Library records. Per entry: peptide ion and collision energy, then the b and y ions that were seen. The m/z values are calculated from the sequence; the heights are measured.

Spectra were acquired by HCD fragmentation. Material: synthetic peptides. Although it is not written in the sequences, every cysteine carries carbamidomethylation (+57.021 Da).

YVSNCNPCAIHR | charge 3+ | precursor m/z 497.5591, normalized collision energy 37
[
• 175.119	30 <y1>
• 263.139	11 <b2>
• 312.178	24 <y2>
• 350.171	2 <b3>
• 377.195	27 <y6(2+)>
• 425.262	15 <y3>
• 434.216	1 <y7(2+)>
• 496.299	31 <y4>
• 514.232	1 <y8(2+)>
• 614.769	1 <y10(2+)>
• 656.330	24 <y5>
• 738.288	1 <b6>
• 753.382	100 <y6>
• 867.425	21 <y7>
• 1027.456	10 <y8>
]

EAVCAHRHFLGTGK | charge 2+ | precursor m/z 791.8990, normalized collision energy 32
[
• 201.087	53 <b2>
• 204.134	59 <y2>
• 362.203	100 <y4>
• 475.287	55 <y5>
• 611.301	63 <b10(2+)>
• 642.325	57 <y11(2+)>
• 718.846	78 <b13(2+)>
• 727.378	52 <y13(2+)>
• 915.516	64 <y8>
• 1052.575	43 <y9>
• 1123.612	71 <y10>
• 1278.616	47 <b11>
]

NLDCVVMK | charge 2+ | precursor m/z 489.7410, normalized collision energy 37
[
• 147.113	81 <y1>
• 228.134	19 <b2>
• 278.153	100 <y2>
• 343.161	4 <b3>
• 377.222	66 <y3>
• 476.290	15 <y4>
• 636.321	39 <y5>
• 751.348	63 <y6>
• 864.432	8 <y7>
]

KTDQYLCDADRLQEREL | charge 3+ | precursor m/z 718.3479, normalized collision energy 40
[
• 132.102	21 <y1>
• 230.150	8 <b2>
• 417.246	38 <y3>
• 472.270	74 <y7(2+)>
• 546.288	15 <y4>
• 565.302	100 <y9(2+)>
• 622.815	10 <y10(2+)>
• 674.347	18 <y5>
• 702.830	43 <y11(2+)>
• 759.372	29 <y12(2+)>
• 787.431	25 <y6>
• 804.378	7 <b13(2+)>
• 840.904	35 <y13(2+)>
• 904.933	37 <y14(2+)>
• 943.532	9 <y7>
• 962.447	27 <y15(2+)>
• 1012.971	32 <y16(2+)>
]

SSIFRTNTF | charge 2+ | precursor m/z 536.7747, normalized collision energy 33
[
• 166.086	55 <y1>
• 175.071	12 <b2>
• 267.134	13 <y2>
• 288.155	5 <b3>
• 591.325	7 <b5>
• 638.326	17 <y5>
• 785.394	100 <y6>
• 806.416	18 <b7>
• 898.478	28 <y7>
• 907.463	12 <b8>
]

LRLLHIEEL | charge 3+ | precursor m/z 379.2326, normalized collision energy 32
[
• 132.102	22 <y1>
• 270.192	5 <b2>
• 317.213	62 <b5(2+)>
• 373.755	10 <b6(2+)>
• 383.277	4 <b3>
• 438.277	15 <b7(2+)>
• 496.361	33 <b4>
• 502.798	4 <b8(2+)>
• 633.419	100 <b5>
• 875.546	2 <b7>
]